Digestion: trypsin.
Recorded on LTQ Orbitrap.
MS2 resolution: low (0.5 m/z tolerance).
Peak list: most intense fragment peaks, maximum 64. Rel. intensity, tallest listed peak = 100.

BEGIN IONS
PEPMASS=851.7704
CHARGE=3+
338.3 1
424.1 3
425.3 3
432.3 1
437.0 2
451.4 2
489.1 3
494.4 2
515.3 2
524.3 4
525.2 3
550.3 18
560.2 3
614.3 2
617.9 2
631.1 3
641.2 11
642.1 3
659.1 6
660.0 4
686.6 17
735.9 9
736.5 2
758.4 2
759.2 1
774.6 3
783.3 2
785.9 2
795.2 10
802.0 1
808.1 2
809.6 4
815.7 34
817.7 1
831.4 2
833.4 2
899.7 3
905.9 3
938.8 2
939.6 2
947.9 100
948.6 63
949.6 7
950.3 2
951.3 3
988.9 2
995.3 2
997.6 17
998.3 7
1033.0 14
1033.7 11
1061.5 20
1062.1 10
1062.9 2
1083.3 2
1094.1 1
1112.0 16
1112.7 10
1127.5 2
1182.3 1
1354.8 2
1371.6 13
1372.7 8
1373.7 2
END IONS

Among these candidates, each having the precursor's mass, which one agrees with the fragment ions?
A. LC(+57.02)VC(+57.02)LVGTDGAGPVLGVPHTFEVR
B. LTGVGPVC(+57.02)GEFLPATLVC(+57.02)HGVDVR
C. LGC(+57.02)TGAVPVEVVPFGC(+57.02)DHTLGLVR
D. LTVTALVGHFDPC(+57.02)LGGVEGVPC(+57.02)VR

Choice C, LGC(+57.02)TGAVPVEVVPFGC(+57.02)DHTLGLVR.

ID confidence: 0.99
Interpreted peaks: 489.1 b5, 560.2 b6, 641.2 b7-18 or y6-17, 659.1 b7, 686.6 y12^2+, 735.9 y13^2+, 795.2 y7 or y22^3+, 899.7 y16^2+, 947.9 y17^2+, 948.6 b18^2+, 997.6 y18^2+, 1033.0 y19^2+, 1061.5 y20^2+, 1112.0 y21^2+, 1371.6 y12, 1372.7 y12 iso1